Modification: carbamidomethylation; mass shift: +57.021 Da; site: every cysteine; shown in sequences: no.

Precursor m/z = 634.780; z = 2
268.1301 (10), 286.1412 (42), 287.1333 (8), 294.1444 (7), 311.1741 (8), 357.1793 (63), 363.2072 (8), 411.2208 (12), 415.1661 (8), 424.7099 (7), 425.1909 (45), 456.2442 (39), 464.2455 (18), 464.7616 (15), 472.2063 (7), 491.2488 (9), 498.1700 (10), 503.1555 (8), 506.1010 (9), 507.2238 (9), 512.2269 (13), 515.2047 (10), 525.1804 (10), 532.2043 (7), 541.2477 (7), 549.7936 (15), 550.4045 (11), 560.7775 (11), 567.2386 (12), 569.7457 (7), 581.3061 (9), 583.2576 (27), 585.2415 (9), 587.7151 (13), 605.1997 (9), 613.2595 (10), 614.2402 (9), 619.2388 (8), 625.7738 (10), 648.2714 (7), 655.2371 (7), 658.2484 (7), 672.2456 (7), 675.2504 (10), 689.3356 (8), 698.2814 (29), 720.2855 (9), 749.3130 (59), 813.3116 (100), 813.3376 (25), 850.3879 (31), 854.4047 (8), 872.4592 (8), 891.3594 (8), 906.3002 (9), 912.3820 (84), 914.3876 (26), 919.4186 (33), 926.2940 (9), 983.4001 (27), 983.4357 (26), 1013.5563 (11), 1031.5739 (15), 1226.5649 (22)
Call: GDIAVDDASMM[Oxidation]K [leaning, 75%]; or GDIAVDDASM[Oxidation]MK [doubtful, 20%]
The doubt is over which residue is modified.
Species: Caulobacter vibrioides | Measured neutral mass: 1267.545 Da
Ion assignments under the best match:
  268.1301 b3-H2O+
  286.1412 b3+
  294.1444 y2+
  357.1793 b4+
  425.1909 y3+
  456.2442 b5+
  512.2269 y4+
  583.2576 y5+
  625.7738 precursor-H2O++
  698.2814 y6+
  749.3130 y7-CH4SO+
  813.3116 y7+
  912.3820 y8+
  919.4186 y9-CH4SO+
  983.4001 y9+

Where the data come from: Origin (species): Caulobacter vibrioides NA1000. Sample details: strain: NA1000; material: whole cells. Protease used: trypsin. Instrument used: timsTOF Pro.